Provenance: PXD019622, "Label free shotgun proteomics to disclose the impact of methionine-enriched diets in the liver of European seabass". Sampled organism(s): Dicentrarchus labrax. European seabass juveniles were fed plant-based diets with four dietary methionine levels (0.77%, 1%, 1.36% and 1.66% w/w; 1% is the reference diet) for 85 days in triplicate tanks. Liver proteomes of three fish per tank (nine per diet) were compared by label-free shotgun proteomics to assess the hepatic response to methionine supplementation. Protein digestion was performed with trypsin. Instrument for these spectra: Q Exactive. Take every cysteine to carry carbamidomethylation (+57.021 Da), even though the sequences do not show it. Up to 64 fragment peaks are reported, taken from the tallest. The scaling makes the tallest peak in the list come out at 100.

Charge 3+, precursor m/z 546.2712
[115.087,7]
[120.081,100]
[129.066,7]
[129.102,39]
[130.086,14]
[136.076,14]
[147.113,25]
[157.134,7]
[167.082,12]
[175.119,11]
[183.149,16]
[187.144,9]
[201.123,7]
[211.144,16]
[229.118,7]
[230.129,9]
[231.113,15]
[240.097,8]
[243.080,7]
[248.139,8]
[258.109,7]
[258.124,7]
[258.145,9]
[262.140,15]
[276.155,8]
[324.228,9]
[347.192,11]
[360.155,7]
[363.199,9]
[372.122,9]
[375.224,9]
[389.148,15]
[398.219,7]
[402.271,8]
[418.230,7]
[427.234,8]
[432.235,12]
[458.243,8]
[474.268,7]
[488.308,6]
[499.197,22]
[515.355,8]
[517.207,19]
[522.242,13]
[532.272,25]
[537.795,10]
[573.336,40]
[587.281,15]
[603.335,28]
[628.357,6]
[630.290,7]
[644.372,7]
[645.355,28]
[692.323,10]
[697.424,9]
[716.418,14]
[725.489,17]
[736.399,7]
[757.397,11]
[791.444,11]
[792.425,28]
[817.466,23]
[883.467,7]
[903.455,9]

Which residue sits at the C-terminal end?
Lysine (K).

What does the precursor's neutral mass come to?
1635.792 Da, the result of (m/z minus 1.00728) times 3.

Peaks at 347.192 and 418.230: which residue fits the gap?
Peak-to-peak difference 71.038; matches alanine (A), residue mass 71.037.

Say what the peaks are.
147.113 y1
276.155 y2
347.192 y3
418.230 y4
532.272 y5
645.355 y6
792.425 y7
389.148 b3
517.207 b4
630.290 b5
129.102 y1-H2O
130.086 y1-NH3
258.145 y2-H2O
258.124 y5-NH3++
903.455 y8-NH3
243.080 b2-NH3
372.122 b3-NH3
499.197 b4-H2O
120.081 imm. F

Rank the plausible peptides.
QMEQISQFLNAAEK
Assignment confidence: near certain, 99%
Apparently also in the isolation window: QFTIDLLDK/2 at m/z 546.80, with y2 262.140, y3 375.224, y4 488.308, y5 603.335, y6 716.418, y7 817.466